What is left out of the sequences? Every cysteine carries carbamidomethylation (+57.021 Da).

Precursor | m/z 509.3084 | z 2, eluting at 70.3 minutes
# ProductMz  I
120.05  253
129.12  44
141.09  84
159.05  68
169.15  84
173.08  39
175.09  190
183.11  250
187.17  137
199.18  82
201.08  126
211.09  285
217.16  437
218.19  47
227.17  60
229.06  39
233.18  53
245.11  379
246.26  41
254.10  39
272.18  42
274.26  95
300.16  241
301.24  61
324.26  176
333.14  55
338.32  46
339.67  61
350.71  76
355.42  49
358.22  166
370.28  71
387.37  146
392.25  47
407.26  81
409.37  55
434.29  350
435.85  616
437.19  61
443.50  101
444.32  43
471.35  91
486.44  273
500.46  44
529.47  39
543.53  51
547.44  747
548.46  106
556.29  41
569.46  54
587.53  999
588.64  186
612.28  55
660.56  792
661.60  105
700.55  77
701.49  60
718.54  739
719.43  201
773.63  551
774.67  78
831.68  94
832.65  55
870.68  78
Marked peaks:
m/z 175.09: y1
m/z 333.14: y3
m/z 434.29: y4
m/z 547.44: y5
m/z 274.26: y5(2+)
m/z 660.56: y6
m/z 773.63: y7
m/z 387.37: y7(2+)
m/z 870.68: y8
m/z 435.85: y8(2+)
m/z 245.11: b2
m/z 358.22: b3
m/z 471.35: b4
m/z 529.47: y5-18
m/z 227.17: b2-18
m/z 217.16: a2
m/z 500.46: p-18(2+)
m/z 548.46: y5 iso1
m/z 661.60: y6 iso1
m/z 774.67: y7 iso1
Proposed sequence: FPLILTTGR [0.99]
PTMs: none; Chemical formula: C48H80N12O12; Monoisotopic mass: 1016.6019 Da; Intensity explained: 47%; Bond coverage: 7 of 8; Precursor neutral mass: 1016.602 Da; Order taken from the database: T7-G8

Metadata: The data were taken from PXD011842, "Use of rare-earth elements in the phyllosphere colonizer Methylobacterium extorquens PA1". The sample analysed here came from Methylorubrum extorquens PA1. Digested with trypsin. Acquisition: HCD on Orbitrap Fusion. Fragment masses are of low resolution, good to about 0.5 m/z.